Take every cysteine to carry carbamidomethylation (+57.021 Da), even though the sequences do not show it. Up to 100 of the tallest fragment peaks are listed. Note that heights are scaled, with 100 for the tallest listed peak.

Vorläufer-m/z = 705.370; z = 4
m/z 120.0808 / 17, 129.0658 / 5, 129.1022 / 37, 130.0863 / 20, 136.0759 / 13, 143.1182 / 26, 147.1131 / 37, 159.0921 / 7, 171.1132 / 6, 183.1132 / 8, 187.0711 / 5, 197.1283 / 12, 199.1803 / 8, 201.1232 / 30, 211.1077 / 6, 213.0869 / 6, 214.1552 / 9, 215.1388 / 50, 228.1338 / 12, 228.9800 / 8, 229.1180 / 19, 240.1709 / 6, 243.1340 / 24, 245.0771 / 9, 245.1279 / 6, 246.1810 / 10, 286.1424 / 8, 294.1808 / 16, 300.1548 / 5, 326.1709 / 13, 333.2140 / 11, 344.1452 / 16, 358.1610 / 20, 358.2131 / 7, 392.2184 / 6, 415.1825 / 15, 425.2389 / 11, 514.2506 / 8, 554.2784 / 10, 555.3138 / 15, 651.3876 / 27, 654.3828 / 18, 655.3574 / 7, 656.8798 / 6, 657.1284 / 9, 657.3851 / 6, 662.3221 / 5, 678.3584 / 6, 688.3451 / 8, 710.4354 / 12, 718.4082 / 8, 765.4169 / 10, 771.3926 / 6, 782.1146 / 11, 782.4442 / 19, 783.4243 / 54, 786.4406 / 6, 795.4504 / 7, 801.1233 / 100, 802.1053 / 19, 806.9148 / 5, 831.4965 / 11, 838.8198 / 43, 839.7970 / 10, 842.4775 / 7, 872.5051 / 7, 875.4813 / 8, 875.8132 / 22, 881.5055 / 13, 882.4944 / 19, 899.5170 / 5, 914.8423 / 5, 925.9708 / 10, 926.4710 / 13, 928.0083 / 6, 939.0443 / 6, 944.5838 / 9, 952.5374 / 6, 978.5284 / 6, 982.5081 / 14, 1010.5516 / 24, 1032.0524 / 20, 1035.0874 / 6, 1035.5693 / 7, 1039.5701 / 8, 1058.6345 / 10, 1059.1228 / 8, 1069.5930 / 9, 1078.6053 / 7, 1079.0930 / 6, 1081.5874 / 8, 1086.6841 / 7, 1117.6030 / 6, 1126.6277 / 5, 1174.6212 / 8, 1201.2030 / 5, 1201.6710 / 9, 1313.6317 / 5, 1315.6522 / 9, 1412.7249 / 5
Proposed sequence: LEDLDAVVLTHAHLDHSGMIPFLFK
Probability: 0.99
Modifications: none | Calculated mass: 2817.4524 Da | Intensity explained: 36% | Cleavages seen: 15 of 24 | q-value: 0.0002 | Order taken from the database: L1-E2, D5-A6, H13-H16, G18-I20, P21-L23
Fragment assignments: {"120.0808": "immonium F", "129.1022": "y1-H2O", "130.0863": "y1-NH3", "147.1131": "y1", "215.1388": "a2", "243.1340": "b2", "286.1424": "internal-DAV", "294.1808": "y2", "300.1548": "internal-LDA", "344.1452": "internal-DLD", "358.1610": "b3", "358.2131": "internal-IPF", "415.1825": "internal-DLDA", "651.3876": "y5", "655.3574": "y17^3+", "771.3926": "y13^2+", "783.4243": "y21^3+", "806.9148": "y14^2+", "925.9708": "y16^2+", "926.4710": "y16^2+ isotope", "952.5374": "y8", "982.5081": "y17^2+", "1032.0524": "y18^2+", "1039.5701": "y9", "1069.5930": "b10", "1081.5874": "y19^2+", "1174.6212": "y21^2+"}

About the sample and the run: The sample: organism: Metallosphaera javensis; material: whole cells; treatment: none (host monoculture). The proteins had been digested by trypsin. Mass spectrometer: Orbitrap Exploris 480. Fragmentation method: HCD.